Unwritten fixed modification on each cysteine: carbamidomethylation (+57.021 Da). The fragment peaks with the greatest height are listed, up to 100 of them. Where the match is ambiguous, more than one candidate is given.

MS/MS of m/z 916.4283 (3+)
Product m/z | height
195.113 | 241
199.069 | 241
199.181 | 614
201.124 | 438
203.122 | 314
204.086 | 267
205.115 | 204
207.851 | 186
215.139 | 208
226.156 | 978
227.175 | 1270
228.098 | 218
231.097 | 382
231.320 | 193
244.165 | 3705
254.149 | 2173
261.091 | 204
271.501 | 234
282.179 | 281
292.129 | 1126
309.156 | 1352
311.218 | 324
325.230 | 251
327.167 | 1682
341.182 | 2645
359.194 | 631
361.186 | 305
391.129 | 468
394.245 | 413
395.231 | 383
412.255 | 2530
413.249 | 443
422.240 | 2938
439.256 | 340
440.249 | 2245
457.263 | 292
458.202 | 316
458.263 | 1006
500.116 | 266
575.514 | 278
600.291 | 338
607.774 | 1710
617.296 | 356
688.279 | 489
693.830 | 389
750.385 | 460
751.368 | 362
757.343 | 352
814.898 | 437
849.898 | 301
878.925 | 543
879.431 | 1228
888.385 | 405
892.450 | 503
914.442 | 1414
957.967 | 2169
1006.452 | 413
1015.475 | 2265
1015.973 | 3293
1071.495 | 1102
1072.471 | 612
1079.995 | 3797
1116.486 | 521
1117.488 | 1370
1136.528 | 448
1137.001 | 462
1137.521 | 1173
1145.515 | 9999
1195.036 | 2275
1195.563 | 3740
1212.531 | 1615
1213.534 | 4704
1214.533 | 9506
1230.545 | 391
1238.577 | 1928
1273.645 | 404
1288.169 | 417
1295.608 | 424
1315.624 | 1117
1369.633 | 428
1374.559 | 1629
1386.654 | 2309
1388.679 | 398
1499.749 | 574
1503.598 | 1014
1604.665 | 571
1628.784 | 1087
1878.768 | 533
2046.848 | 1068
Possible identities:
1. GTLSVMEDSAQEIATCNSRNGNPAPK (0.99)
Chemical formula: C110H183N35O43S2 | Cleavages seen: 14 of 25 | Species: Homo sapiens | Observed mass: 2746.263 Da | Order not shown by the fragments: G1-L3, T15-N22, P23-A24, P25-K26
Fragment matches: 201.124 is internal-LS; 215.139 is internal-TL; 226.156 is y2-H2O; 244.165 is y2; 254.149 is b3-H2O; 261.091 is internal-ME; 341.182 is b4-H2O; 359.194 is b4; 394.245 is y4-H2O; 395.231 is y4-NH3; 412.255 is y4; 440.249 is b5-H2O; 458.263 is b5; 693.830 is y13++; 750.385 is y14++; 814.898 is y15++; 878.925 is y16++; 914.442 is y17++; 957.967 is y18++; 1015.475 is y19++; 1015.973 is y19++ isotope; 1071.495 is y20-NH3++; 1079.995 is y20++; 1136.528 is y21-H2O++; 1137.001 is y21-NH3++; 1145.515 is y21++; 1195.036 is y22++; 1230.545 is b12-H2O; 1238.577 is y23++; 1315.624 is y12; 1369.633 is y13-NH3; 1386.654 is y13; 1499.749 is y14; 1628.784 is y15

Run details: The sample is from Homo sapiens. Recorded for this sample: strain: U2OS; treatment: untreated; time: 0 h; extract: His10-SUMO-2 conjugate purification (denaturing). Digestion protease: trypsin. How were the ions fragmented? By HCD.